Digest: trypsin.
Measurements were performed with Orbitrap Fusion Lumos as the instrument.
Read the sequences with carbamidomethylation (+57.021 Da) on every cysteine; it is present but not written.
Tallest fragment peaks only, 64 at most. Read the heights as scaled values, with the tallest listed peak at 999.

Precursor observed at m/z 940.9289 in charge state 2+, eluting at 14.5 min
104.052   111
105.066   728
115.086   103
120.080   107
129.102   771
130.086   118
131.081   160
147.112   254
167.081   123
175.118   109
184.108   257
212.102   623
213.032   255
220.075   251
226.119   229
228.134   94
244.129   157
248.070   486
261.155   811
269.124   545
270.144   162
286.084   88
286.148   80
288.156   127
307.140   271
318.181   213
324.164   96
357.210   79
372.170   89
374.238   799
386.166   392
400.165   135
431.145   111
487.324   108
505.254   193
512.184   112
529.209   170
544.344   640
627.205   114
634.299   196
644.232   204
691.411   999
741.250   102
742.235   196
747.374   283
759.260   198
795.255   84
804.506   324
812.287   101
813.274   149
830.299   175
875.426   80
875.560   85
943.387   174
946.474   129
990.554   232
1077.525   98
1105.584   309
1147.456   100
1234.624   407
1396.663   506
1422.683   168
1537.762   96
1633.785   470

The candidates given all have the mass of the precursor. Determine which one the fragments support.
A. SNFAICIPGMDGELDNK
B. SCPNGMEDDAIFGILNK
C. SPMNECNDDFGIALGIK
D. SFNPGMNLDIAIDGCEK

(B)
Count the b and y ions that match: 2 for A, 12 for B, 1 for C and 1 for D.

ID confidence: 0.99
Fragment assignments: 104.05 = M immonium, 120.08 = F immonium, 129.10 = y(1)-H2O, 130.09 = y(1)-NH3, 147.11 = y(1), 184.11 = internal PN-CO, 212.10 = internal PN, 220.08 = a(2), 228.13 = internal LN, 244.13 = y(2)-NH3, 248.07 = b(2), 261.16 = y(2), 269.12 = internal PNG, 318.18 = internal IFG, 357.21 = y(3)-NH3, 374.24 = y(3), 400.17 = internal PNGM, 487.32 = y(4), 529.21 = internal PNGME, 544.34 = y(5), 644.23 = internal PNGMED, 691.41 = y(6), 990.55 = y(9), 1105.58 = y(10), 1234.62 = y(11), 1422.68 = y(13), 1633.79 = y(15)